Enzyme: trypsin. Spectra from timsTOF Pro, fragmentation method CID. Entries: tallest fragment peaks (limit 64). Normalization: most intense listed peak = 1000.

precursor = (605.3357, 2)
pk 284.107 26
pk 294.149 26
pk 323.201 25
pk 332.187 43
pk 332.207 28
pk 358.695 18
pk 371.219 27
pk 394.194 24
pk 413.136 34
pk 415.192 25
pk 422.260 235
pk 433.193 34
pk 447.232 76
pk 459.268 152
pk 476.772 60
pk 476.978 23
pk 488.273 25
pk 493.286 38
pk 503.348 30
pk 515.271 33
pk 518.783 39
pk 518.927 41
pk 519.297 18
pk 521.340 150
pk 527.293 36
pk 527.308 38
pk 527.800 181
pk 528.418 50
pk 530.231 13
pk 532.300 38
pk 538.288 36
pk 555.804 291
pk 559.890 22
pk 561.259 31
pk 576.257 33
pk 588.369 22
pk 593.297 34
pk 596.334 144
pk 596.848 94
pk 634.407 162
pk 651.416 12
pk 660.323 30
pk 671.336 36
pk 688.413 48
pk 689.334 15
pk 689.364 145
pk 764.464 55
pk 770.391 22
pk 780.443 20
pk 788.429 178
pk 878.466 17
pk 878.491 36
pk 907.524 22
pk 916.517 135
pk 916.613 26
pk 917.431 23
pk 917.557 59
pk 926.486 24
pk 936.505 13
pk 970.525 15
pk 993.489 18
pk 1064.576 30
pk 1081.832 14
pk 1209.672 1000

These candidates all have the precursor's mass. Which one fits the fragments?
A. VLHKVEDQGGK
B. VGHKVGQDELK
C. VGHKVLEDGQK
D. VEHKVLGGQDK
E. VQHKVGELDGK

C

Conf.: 99%
Peak annotations: precursor = 1209.672; y10^2 = 555.804; b4 = 422.260; y7 = 788.429; b6 = 634.407; precursor-H2O^2 = 596.334; y8 = 916.517; y3 = 332.187; y9-NH3^2 = 518.783; y9^2 = 527.293; y6-H2O = 671.336; y5 = 576.257; y7-H2O = 770.391; b8 = 878.466; y6 = 689.334